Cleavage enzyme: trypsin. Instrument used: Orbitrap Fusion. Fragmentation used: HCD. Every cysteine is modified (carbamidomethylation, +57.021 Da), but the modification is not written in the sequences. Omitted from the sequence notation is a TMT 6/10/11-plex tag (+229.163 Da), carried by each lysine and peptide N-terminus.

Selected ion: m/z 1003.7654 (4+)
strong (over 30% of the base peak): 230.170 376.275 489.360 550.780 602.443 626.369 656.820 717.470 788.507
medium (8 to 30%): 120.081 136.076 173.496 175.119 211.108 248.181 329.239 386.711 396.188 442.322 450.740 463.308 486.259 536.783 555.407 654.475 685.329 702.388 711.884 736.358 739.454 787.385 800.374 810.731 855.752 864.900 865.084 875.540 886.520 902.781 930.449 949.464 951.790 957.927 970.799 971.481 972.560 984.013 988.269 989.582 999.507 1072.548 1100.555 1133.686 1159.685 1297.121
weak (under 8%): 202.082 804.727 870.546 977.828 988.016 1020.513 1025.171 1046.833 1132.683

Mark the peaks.
376.275	y(1)
602.443	y(3)
717.470	y(4)
550.780	b(7) 2+
230.170	intact tag
489.360	y(2)
656.820	b(9) 2+
788.507	y(5)
875.540	y(6)
865.084	b(19) 3+
810.731	b(18) 3+
989.582	y(7)
136.076	imm Y
902.781	b(20) 3+
1100.555	b(7)
957.927	b(15) 2+
970.799	b(22) 3+
999.507	parent-NH3 4+
800.374	b(12) 2+
450.740	b(5) 2+
386.711	b(4) 2+
1297.121	b(19) 2+
486.259	b(6) 2+
864.900	b(13) 2+
951.790	b(21) 3+
972.560	y(7)-NH3
1159.685	y(9)
685.329	b(10) 2+
202.082	NS internal

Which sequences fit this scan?
QREEQAEPDGTEEADKSAYLM[Oxidation]GLNSADLLK - 99%

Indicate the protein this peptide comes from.
Myosin-7 (MYH7, P79293), residues 368 to 397 (not unique: other genes encoding it, 15).

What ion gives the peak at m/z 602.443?
That peak, m/z 602.443, is y(3): the last 3 residues (LLK), charge 1+.

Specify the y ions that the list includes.
y1, y2, y3, y4, y5, y6, y7 and y9.